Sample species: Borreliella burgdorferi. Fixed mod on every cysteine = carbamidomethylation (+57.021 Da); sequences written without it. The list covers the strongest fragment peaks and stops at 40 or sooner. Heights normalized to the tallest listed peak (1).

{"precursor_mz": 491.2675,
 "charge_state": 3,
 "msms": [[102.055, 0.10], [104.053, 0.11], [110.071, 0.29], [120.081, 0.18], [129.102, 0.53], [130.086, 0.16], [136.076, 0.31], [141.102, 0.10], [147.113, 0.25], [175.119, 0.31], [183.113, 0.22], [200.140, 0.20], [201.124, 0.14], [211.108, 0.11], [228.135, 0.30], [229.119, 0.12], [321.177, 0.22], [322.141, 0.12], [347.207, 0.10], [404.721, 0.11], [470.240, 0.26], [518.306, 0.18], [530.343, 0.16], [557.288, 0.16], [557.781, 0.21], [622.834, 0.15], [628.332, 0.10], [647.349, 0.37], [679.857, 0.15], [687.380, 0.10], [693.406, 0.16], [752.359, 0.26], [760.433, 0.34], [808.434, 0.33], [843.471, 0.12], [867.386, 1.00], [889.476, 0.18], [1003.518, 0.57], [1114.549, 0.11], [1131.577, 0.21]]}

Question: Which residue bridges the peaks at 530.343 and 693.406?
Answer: The spacing comes out at 163.063. That corresponds to tyrosine (Y), residue mass 163.063.

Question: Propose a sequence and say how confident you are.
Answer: LDGKHLN[+0.9840]YNLKR
Match probability: 0.90
Not ruled out: nothing close

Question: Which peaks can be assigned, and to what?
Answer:
110.071 → immonium H
136.076 → immonium Y
175.119 → y1
200.140 → y3-NH3++
201.124 → a2
211.108 → b2-H2O
229.119 → b2
347.207 → y5++
404.721 → y6++
530.343 → y4
647.349 → b6-NH3
693.406 → y5
808.434 → y6

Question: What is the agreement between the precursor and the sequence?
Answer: The calculated value is m/z 491.2720, and the resulting error is -9.3 ppm.

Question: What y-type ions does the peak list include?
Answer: y1, y4, y5 and y6.

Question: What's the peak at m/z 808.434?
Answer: That's y6 at m/z 808.434, in other words the last 6 residues (NYNLKR), charge 1+.